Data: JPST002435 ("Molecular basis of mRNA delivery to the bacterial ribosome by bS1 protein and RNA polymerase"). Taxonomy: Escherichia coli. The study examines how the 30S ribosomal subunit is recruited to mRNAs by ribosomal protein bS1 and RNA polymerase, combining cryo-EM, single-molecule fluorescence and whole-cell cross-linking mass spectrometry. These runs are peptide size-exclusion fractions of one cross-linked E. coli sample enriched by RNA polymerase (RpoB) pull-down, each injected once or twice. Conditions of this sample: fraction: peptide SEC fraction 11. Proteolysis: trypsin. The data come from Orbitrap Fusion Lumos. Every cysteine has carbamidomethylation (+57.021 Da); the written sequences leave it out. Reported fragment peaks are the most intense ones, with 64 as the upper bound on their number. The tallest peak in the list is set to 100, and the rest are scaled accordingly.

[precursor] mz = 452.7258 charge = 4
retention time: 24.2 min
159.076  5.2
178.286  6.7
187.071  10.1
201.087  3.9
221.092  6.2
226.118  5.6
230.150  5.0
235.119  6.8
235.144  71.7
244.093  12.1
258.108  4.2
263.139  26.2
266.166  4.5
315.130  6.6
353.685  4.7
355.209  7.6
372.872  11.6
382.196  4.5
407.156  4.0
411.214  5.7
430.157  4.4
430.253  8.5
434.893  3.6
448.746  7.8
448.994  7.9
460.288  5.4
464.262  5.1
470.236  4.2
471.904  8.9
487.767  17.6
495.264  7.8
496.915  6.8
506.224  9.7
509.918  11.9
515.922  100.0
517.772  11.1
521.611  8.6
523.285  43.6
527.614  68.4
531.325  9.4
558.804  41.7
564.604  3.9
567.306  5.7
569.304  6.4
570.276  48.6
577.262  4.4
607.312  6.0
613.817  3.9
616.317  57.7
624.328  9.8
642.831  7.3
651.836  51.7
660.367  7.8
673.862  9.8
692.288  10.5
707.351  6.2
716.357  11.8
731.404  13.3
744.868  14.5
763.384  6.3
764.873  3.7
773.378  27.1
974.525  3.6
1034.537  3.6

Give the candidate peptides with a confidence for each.
VYGGEADAADKAEAANKK
ID confidence: very high

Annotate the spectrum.
y4 460.288 | y5 531.325 | y5(2+) 266.166 | y6 660.367 | y7 731.404 | y8(2+) 430.253 | y9 974.525 | y9(2+) 487.767 | y10(2+) 523.285 | y11(2+) 558.804 | y11(3+) 372.872 | y12(2+) 616.317 | y12(3+) 411.214 | y13(2+) 651.836 | y13(3+) 434.893 | y14(2+) 716.357 | y15(2+) 744.868 | y15(3+) 496.915 | y16(2+) 773.378 | y16(3+) 515.922 | y17(3+) 570.276 | b2 263.139 | b5 506.224 | b6 577.262 | b7 692.288 | y12-H2O(2+) 607.312 | y13-H2O(2+) 642.831 | y14-H2O(2+) 707.351 | a2 235.144 | GE-CO internal 159.076 | GE internal 187.071 | EA internal 201.087 | YG internal 221.092 | GGE internal 244.093 | GEA internal 258.108 | GGEA internal 315.130 | YGGE internal 407.156

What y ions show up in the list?
y4, y5, y6, y7, y8, y9, y10, y11, y12, y13, y14, y15, y16 and y17.

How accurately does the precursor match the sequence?
Calc. m/z 452.7260, error -0.4 ppm.

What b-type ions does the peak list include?
b2, b5, b6 and b7.

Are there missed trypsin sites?
2 missed, following K11 and K17.